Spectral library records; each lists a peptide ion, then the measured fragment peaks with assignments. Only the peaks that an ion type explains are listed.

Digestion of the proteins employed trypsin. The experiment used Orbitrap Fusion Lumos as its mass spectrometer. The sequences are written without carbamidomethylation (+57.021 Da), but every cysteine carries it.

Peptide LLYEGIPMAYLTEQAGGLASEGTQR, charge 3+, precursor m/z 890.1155
175.119	9	y1
199.180	11	a2
227.175	11	b2
229.100	5	internal PM
231.097	4	internal TE
249.160	3	internal LY-CO
277.154	4	internal LY
293.113	9	internal YE
300.139	18	internal PMA
303.176	3	y2
350.135	14	internal YEG
359.156	4	internal TEQ
390.239	4	b3
401.203	4	internal LASE
461.246	23	y4
576.295	23	b5
590.288	10	y5
659.319	8	y6-H2O
661.392	8	a6
677.325	40	y6
689.382	14	b6
730.348	4	y7-H2O
748.359	50	y7
861.438	11	y8
918.463	34	y9
957.472	9	y10-H2O
975.485	100	y10
988.513	10	b9
1028.512	3	y11-H2O
1038.495	5	y20-NH3++
1046.522	60	y11
1151.575	5	b10
1156.563	7	y12-H2O
1157.560	12	y12-NH3
1174.581	30	y12
1285.606	4	y13-H2O
1303.630	15	y13
1404.673	16	y14
1500.743	4	y15-NH3
1517.753	11	y15
1680.833	4	y16
How sure: firm, 99%

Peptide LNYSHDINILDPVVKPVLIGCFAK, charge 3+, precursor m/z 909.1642
169.134	15	internal PV-CO
197.129	25	internal PV
200.139	4	a2
218.150	4	y2
228.135	12	b2
228.171	8	internal VK
253.093	4	internal HD
296.197	7	internal PVV
310.213	18	internal PVL
312.156	4	internal DPV
340.126	5	internal SHD
365.131	4	internal GCF
365.219	5	y3
423.298	5	internal PVLI
456.244	4	internal DINI
480.221	4	internal HDIN
503.191	5	internal YSHD
525.250	7	y4
582.272	27	y5
587.294	5	a5
597.283	4	b5-H2O
615.290	5	b5
695.355	17	y6
730.316	34	b6
808.437	22	y7
843.400	16	b7
907.507	6	y8
929.448	5	a8
940.418	11	b8-NH3
957.444	61	b8
1004.559	100	y9
1042.534	9	a9
1053.505	5	b9-NH3
1070.526	41	b9
1132.653	28	y10
1183.610	10	b10
1231.721	13	y11
1298.638	48	b11
1427.844	31	y13
How sure: firm, 99%